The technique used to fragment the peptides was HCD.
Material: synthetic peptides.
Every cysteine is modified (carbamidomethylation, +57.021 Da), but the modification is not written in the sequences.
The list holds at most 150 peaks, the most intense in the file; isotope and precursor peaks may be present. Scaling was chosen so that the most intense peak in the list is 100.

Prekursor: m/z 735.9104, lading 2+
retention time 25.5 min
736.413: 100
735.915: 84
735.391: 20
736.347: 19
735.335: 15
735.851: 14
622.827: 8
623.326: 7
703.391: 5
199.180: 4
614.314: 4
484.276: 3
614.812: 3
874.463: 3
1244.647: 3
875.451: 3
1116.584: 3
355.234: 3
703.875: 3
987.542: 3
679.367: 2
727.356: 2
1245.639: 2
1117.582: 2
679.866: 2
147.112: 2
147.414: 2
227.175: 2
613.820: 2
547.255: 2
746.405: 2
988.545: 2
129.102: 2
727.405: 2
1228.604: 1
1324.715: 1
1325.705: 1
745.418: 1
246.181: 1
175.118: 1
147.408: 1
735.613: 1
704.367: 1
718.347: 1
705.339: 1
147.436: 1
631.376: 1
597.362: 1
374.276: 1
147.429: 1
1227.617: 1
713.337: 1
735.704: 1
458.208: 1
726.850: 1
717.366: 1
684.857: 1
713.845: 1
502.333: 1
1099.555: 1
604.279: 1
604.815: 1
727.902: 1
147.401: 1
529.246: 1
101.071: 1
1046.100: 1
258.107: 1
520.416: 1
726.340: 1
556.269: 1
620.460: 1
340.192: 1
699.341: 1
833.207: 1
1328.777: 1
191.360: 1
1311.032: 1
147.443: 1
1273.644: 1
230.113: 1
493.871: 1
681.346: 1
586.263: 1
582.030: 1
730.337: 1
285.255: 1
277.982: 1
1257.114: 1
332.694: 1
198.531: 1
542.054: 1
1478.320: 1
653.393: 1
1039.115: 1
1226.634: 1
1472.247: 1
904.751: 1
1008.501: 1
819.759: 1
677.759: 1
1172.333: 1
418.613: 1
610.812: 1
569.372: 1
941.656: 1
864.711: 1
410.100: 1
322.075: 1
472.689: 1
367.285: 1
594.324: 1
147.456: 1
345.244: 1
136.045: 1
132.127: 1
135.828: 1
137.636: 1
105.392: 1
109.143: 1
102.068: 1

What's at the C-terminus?
Lysine (K)

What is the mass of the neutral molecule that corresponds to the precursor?
The value is 1469.806 Da, the product of (m/z − 1.00728) and 2.

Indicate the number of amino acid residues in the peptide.
12 residues long.

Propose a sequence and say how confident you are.
LIQEIENEQKVK 99%

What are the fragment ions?
Imm-Q at 101.071; y(1)-H2O+ at 129.102; y(1)+ at 147.112; a(2)+ at 199.180; b(2)+ at 227.175; internal QE-CO at 230.113; y(2)+ at 246.181; internal QE at 258.107; b(3)+ at 355.234; y(3)+ at 374.276; b(4)+ at 484.276; y(4)+ at 502.333; b(5)+ at 597.362; b(10)-NH3++ at 604.815; y(10)-H2O++ at 613.820; y(10)-NH3++ at 614.314; y(10)-NH3++ M+1 at 614.812; y(10)++ at 622.827; y(10)++ M+1 at 623.326; y(5)+ at 631.376; y(11)++ at 679.367; y(11)++ M+1 at 679.866; precursor++ at 735.915; precursor++ M+1 at 736.413; y(6)+ at 745.418; y(7)+ at 874.463; y(8)+ at 987.542; y(8)+ M+1 at 988.545; y(9)-NH3+ at 1099.555; y(9)+ at 1116.584; y(9)+ M+1 at 1117.582; y(10)-H2O+ at 1226.634; y(10)-NH3+ at 1227.617; y(10)+ at 1244.647; b(11)+ at 1324.715

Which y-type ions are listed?
y1, y2, y3, y4, y5, y6, y7, y8, y9, y10 and y11.

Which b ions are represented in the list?
b2, b3, b4, b5 and b11.

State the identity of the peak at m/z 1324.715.
The signal at m/z 1324.715 corresponds to b(11)+, namely the first 11 residues (LIQEIENEQKV), charge 1+.

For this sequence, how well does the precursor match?
Compared with the calculated m/z (735.9118), the error amounts to -1.8 ppm.